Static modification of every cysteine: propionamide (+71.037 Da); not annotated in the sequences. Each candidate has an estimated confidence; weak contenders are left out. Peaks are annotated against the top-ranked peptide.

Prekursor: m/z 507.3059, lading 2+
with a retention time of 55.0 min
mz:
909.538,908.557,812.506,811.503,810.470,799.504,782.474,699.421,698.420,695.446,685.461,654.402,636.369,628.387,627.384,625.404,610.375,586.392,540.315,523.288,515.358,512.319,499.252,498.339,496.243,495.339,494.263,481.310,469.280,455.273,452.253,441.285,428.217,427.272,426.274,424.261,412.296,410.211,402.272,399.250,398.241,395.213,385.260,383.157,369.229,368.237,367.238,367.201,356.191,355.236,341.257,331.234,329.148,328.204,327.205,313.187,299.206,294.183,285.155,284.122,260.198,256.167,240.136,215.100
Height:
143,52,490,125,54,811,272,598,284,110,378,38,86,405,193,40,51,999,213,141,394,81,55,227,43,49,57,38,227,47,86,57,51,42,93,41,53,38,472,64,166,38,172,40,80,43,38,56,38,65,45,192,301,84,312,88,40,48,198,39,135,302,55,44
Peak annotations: 260.198 [y2 +IK] | 331.234 [y3 +A] | 402.272 [y4 +A] | 515.358 [y5 +I] | 586.392 [y6 +A] | 685.461 [y7 +V] | 799.504 [y8 +N] | 215.100 [b2 +DV] | 329.148 [b3 +N] | 428.217 [b4 +V] | 499.252 [b5 +A] | 782.474 [y8-17] | 256.167 [int(AIA)] | 285.155 [int(NVA)] | 313.187 [int(VNV)] | 327.205 [int(AIAA)] | 355.236 [int(VAIA)] | 398.241 [int(NVAI)]
Best hit: DVNVAIAAIK - firm, 99%
PTMs: none; Theoretical neutral mass: 1012.5917 Da; Explained intensity: 51%; Backbone bonds with an ion: 7 of 9; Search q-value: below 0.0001; Observed mass: 1012.597 Da
Probable co-eluting peptide: AELAELPLR/2 at m/z 506.30, with 498.339 [y4] | 627.384 [y5] | 698.420 [y6] | 811.503 [y7]

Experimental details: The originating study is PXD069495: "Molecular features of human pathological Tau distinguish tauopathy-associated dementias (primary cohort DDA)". The material is from Homo sapiens. Experimental condition: material: cerebral cortex; clinical group: Alzheimer disease; extract: sarkosyl-insoluble fraction. Proteolysis was carried out with trypsin. Instrument = timsTOF Pro.